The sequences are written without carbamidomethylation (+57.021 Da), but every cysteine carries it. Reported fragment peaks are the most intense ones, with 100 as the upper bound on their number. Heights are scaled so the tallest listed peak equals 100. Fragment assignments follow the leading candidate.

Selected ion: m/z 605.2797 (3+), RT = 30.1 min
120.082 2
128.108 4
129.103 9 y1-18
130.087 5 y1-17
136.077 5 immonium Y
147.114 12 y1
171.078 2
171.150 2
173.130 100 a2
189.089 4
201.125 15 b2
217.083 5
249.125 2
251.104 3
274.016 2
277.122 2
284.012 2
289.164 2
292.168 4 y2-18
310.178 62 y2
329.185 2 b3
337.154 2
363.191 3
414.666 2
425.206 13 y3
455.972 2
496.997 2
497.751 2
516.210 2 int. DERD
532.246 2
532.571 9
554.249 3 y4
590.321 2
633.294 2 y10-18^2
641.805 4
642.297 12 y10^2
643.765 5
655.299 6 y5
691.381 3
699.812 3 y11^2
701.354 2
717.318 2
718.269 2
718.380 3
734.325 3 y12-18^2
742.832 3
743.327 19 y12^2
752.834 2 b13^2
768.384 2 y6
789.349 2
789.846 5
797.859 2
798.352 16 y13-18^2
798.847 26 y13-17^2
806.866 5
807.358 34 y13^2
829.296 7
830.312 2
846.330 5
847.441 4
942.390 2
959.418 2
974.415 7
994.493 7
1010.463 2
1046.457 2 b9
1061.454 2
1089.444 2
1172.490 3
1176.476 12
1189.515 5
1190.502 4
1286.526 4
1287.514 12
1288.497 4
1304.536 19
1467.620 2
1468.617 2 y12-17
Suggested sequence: SIQSDERDDITEN[+0.9840]YK (prob. 99%)
Molecular formula: C74H116N20O33
Mass error: +8.8 ppm
Bond coverage: 10 of 14
Protein match: Protein-glutamine gamma-glutamyltransferase 5 (TGM5, O43548)
Residues: 431-445
Protein's organism: Homo sapiens
Stretches of unproven order: S1-I2, E6-D9

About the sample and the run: Species of origin: Homo sapiens. Proteolysis was carried out with trypsin. Frag. method: HCD.